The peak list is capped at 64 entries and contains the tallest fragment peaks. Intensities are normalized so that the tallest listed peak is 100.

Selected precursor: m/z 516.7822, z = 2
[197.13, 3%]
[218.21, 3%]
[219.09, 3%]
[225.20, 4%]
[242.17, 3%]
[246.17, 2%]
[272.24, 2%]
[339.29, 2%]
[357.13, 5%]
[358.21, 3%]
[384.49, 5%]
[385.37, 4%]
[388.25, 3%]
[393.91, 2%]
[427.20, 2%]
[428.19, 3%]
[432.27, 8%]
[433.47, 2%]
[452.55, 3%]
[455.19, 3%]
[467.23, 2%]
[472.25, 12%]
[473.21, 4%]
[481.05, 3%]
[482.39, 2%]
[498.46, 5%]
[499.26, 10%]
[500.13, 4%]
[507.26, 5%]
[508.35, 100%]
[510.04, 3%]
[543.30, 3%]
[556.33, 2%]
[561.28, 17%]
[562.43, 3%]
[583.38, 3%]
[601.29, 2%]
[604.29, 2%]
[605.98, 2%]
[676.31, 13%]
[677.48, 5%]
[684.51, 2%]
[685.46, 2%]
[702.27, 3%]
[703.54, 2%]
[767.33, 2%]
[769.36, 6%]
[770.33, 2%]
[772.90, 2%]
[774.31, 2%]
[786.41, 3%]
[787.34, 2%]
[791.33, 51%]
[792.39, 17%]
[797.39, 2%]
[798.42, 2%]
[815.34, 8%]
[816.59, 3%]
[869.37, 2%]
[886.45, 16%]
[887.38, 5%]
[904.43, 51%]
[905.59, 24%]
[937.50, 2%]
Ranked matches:
1) KLDDETIAK (confident, 99%)
Modifications: none | Formula: C44H77N11O17 | Precursor error: -0.0 ppm | Share of listed intensity explained: 55% | Bond coverage: 8 of 8 | Taxon: Thermaerobacillus caldiproteolyticus | Stretches of unproven order: none
Matched peaks:
218.21 y2
225.20 b2-NH3
242.17 b2
357.13 b3
432.27 y4
455.19 b4-NH3
472.25 b4
473.21 b4 isotope
543.30 y5-H2O
561.28 y5
562.43 y5 isotope
601.29 b5
676.31 y6
677.48 y6 isotope
702.27 b6
774.31 y7-NH3
791.33 y7
792.39 y7 isotope
797.39 b7-H2O
815.34 b7
886.45 b8
904.43 y8
905.59 y8 isotope

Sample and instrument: organism=Thermaerobacillus caldiproteolyticus. Conditions of this sample: strain: 1A02591; material: culture supernatant (secretome); medium: casein medium (0.3% casein, 0.2% yeast extract, artificial seawater, pH 7.5); time: 12 h growth at 55°C; extract: TCA/acetone precipitated proteins, trypsin digest; genome: JAEILW000000000. Proteins were digested with trypsin. How were the spectra acquired? On LTQ Orbitrap Elite, using CID. The fragment scans are low resolution (about ±0.5 m/z).